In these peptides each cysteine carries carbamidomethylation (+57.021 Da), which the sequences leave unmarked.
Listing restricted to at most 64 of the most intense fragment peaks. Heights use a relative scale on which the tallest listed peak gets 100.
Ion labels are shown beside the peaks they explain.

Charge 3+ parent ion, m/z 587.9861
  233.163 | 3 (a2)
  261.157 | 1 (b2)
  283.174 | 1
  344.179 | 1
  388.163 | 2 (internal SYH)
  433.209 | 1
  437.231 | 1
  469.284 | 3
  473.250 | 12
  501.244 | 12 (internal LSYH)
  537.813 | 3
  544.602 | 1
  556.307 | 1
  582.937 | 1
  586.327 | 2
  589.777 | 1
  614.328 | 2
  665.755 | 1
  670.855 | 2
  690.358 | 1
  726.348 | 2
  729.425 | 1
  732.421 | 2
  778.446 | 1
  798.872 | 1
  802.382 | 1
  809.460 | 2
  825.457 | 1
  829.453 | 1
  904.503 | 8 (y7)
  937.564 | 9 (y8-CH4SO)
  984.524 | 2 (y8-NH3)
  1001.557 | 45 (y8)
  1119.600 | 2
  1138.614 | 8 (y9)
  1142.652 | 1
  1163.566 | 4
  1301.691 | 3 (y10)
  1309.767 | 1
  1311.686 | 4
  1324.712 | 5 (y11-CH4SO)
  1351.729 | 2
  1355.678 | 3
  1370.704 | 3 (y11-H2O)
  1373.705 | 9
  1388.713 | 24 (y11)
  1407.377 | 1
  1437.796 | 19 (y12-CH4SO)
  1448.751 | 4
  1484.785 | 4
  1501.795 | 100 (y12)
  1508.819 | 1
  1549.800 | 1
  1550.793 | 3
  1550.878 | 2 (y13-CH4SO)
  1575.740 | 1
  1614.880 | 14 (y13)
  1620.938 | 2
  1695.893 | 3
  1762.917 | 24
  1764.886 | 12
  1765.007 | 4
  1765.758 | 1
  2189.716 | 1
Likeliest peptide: FILSYHPPIFRPM[Oxidation]K
How sure: confident
Elemental formula: C86H128N20O18S | Calculated mass: 1760.9436 Da | Precursor error: -4.1 ppm | Intensity explained: 65% | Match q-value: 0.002 | Specificity: one end was not made by the enzyme | Order taken from the database: P8-K14

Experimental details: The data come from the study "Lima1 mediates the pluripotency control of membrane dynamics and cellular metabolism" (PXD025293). organism=Mus musculus. Conditions of this sample: treatment: proximity-dependent biotinylation of Lima1 interactors; extract: anti-biotin antibody enrichment of biotinylated peptides. Proteins were digested with trypsin. Measurements were performed with timsTOF Pro as the instrument. Processing: isotope clusters collapsed and converted to charge 1; other peaks left as measured.